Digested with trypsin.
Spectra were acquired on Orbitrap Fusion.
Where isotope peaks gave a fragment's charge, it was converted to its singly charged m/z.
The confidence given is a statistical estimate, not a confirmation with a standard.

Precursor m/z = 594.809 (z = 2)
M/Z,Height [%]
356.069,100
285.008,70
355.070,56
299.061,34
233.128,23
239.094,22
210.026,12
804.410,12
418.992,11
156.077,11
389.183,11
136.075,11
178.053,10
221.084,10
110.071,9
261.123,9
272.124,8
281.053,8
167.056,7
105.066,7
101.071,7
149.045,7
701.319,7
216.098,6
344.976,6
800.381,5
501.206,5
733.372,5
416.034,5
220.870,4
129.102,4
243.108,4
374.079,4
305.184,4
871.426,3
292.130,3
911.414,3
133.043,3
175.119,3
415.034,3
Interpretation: GDVIALDEATGK
Reliability: high
Mods: none | Intensity explained: 6% | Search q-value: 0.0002 | Precursor neutral mass: 1187.603 Da
Interpreted peaks:
129.10  y1-H2O
272.12  b3
305.18  y3
733.37  y7
804.41  y8